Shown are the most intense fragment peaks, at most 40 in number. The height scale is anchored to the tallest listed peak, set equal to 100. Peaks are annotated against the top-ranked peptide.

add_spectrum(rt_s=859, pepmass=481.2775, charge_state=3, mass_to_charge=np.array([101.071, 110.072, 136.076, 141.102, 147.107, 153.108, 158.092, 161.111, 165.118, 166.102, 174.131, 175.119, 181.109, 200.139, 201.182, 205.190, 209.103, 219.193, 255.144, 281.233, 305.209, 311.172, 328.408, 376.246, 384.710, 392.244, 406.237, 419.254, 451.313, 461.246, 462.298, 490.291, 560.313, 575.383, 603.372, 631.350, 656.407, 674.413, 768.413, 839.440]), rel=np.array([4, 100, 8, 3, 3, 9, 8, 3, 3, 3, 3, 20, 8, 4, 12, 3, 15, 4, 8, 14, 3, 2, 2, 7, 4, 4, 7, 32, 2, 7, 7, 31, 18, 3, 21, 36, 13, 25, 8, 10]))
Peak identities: 175.119 is y1+, 461.246 is y4+, 560.313 is y5+, 631.350 is y6+, 768.413 is y7+, 384.710 is y7++, 839.440 is y8+, 419.254 is b1+, 490.291 is b2+, 603.372 is b3+, 674.413 is b4+, 406.237 is b5++, 158.092 is y1-NH3+, 656.407 is b4-H2O+, 462.298 is a2+, 575.383 is a3+, 181.109 is int. AH-CO, 209.103 is int. AH, 101.071 is imm Q, 110.072 is imm H
First choice: [iTRAQ8plex]-NALAHAVQSAR (0.99)
Modified residues: an iTRAQ 8-plex tag on the N-terminus
Calculated mass: 1440.8104 Da
Bond coverage: 8 of 10
Source protein: Myosin-7B (MHY, B1PF34)
Protein positions: 1330-1340
Species: Ctenopharyngodon idella
Observed mass: 1440.811 Da

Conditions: The protease here was trypsin. Instrument of acquisition: Q Exactive.